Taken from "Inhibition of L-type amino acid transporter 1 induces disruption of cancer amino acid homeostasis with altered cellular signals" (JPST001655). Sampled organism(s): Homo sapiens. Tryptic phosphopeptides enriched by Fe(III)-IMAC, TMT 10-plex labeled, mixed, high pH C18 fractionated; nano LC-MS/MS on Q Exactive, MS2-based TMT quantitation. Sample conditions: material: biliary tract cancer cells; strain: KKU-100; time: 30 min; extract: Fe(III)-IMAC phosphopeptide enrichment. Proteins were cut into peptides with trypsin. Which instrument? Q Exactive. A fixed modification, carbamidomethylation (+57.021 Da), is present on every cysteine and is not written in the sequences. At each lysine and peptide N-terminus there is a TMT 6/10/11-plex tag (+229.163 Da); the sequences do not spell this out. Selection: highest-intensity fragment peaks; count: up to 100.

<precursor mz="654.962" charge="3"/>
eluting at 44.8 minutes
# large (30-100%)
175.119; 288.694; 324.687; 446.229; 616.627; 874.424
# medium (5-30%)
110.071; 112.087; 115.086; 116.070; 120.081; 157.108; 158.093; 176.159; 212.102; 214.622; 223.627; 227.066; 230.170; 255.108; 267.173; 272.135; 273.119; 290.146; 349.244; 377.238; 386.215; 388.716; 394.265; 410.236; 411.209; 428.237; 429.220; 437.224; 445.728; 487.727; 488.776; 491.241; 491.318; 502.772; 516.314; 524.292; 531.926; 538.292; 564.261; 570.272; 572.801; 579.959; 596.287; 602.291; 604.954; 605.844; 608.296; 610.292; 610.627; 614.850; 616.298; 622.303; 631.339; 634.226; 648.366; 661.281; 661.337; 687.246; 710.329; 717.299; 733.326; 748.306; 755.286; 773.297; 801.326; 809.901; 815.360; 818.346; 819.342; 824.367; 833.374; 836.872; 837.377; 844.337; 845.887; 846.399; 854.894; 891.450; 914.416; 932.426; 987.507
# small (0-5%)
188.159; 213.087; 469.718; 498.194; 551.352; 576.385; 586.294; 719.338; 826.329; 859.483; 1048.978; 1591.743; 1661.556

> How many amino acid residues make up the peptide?
Residues: 13.

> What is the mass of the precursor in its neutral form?
A neutral mass of 1961.864 Da follows from (m/z − 1.00728) × 3.

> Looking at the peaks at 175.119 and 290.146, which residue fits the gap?
Between the peaks lies a gap of 115.027, matching aspartate (D), for which the residue mass is 115.027.

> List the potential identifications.
FRDQDLAS(ph)CDRDR, 99%

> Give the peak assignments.
112.087: imm(R-NH3) | 120.081: imm(F) | 157.108: y1-H2O | 158.093: y1-NH3 | 175.119: y1 | 214.622: y3-H2O^2 | 223.627: y3^2 | 230.170: intact tag | 267.173: b2^2 | 272.135: y2-H2O | 273.119: y2-NH3 | 290.146: y2 | 324.687: b3^2 | 349.244: a1 | 377.238: b1 | 388.716: b4^2 | 428.237: y3-H2O | 429.220: y3-NH3 | 437.224: b5-H2O^2 | 446.229: b5^2 | 487.727: y8-H3PO4^2 | 502.772: b6^2 | 516.314: b2-NH3 | 538.292: b7^2 | 572.801: b8-H3PO4^2 | 622.303: prec-H3PO4^3 | 631.339: b3-NH3 | 648.366: b3 | 710.329: b10-H3PO4^2 | 845.887: b12-H3PO4^2 | 874.424: b5-NH3 | 891.450: b5 | 987.507: b6-NH3